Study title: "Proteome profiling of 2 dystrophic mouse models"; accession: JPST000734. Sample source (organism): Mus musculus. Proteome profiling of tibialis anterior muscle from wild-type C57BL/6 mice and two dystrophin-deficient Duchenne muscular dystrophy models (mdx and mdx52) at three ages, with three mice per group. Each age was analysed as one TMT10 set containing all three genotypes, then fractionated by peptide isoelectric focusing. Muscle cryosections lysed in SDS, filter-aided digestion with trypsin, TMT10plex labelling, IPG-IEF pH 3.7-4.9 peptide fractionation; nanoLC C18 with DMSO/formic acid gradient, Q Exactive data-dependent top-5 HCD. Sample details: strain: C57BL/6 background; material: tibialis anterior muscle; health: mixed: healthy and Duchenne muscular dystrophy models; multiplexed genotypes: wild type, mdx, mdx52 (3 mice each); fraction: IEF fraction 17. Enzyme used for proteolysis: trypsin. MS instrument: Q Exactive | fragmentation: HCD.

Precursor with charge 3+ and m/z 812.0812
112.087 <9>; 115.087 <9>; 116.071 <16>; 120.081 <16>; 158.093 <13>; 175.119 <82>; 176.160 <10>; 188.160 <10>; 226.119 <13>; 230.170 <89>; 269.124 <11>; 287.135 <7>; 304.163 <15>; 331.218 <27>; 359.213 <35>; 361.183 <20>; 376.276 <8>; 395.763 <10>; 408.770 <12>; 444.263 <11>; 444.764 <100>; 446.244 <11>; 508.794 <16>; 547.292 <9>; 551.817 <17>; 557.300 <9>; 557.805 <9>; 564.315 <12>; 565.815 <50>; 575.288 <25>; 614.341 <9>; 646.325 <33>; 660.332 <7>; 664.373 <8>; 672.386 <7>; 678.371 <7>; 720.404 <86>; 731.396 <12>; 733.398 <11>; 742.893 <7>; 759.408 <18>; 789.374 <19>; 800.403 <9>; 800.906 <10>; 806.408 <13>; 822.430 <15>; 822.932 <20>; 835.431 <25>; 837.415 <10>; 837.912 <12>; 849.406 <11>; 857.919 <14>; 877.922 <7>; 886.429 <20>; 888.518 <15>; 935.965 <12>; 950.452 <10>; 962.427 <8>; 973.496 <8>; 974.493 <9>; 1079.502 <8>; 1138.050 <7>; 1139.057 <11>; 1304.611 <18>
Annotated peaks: 175.119 -> y1, 304.163 -> y2, 564.315 -> y4, 720.404 -> y6, 835.431 -> y7, 950.452 -> y8, 1079.502 -> y9, 1304.611 -> y11, 359.213 -> b1, 888.518 -> b4, 444.764 -> b4 2+, 508.794 -> b5 2+, 565.815 -> b6 2+, 614.341 -> b7 2+, 678.371 -> b8 2+, 742.893 -> b9 2+, 800.403 -> b10 2+, 857.919 -> b11 2+, 886.429 -> b12 2+, 935.965 -> b13 2+, 158.093 -> y1-NH3, 287.135 -> y2-NH3, 547.292 -> y4-NH3, 557.300 -> b6-NH3 2+, 849.406 -> b11-NH3 2+, 877.922 -> b12-NH3 2+, 331.218 -> a1, 806.408 -> precursor-NH3 3+, 226.119 -> internal-PQ, 112.087 -> R-NH3 immonium, 120.081 -> F immonium, 230.170 -> intact tag, 557.805 -> b6-NH3 2+ M+1, 800.906 -> b10 2+ M+1
ID: [TMT6plex]-EGK[TMT6plex]DQNPQEDDGVFIER
Confidence in the match: 0.99
Elemental formula: C98[13C]8H166N26[15N]2O37
Theoretical neutral mass: 2433.2178 Da
Cleavages seen: 13 of 16
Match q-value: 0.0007
Species: Mus musculus
Measured neutral mass: 2433.222 Da
Order not fixed by the main ion series: G2-D4, F14-I15